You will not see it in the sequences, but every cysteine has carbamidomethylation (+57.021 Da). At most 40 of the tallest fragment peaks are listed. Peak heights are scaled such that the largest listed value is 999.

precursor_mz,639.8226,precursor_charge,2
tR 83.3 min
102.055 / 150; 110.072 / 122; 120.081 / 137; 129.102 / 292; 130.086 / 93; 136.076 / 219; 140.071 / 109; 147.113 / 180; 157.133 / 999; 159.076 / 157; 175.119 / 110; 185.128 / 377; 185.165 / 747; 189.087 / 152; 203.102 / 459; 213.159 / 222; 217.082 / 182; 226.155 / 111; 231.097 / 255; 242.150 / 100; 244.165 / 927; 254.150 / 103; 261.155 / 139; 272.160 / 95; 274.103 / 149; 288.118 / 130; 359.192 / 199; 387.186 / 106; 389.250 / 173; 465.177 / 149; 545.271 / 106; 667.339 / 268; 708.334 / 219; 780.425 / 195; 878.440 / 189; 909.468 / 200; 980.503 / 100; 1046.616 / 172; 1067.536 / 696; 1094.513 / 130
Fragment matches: 147.113 [y1 +K]; 244.165 [y2 +P]; 359.192 [y3 +D]; 545.271 [y4 +W]; 708.334 [y5 +Y]; 878.440 [y7 +GI]; 1094.513 [y9 +SE]; 185.128 [b2 +AL]; 272.160 [b3 +S]; 129.102 [y1-H2O]; 130.086 [y1-NH3]; 226.155 [y2-H2O]; 254.150 [b3-H2O]; 157.133 [a2]; 274.103 [internal-SEG]; 387.186 [internal-LSEG]; 465.177 [internal-YWD]; 102.055 [immonium E]; 136.076 [immonium Y]
Call: ALSEGIYWDPK (high)
Mods: none
Molecular formula: C60H87N13O18
Calculated mass: 1277.6292 Da
Precursor mass error: +1.1 ppm
Intensity explained: 50%
Cleavages seen: 8 of 10
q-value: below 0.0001
Neutral mass: 1277.631 Da
Stretches of unproven order: A1-L2, G5-I6
Apparently also in the isolation window: VISAEIYDTIR (2+), giving 175.119 [y1]; 213.159 [b2]; 389.250 [y3]; 667.339 [y5]; 780.425 [y6]; 909.468 [y7]; 980.503 [y8]; 1067.536 [y9]

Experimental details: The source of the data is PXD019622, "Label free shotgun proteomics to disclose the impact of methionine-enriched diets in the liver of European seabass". Derived from Dicentrarchus labrax. Recorded for this sample: material: liver; time: 85 days of feeding. Cleavage enzyme: trypsin. These spectra were measured on Q Exactive.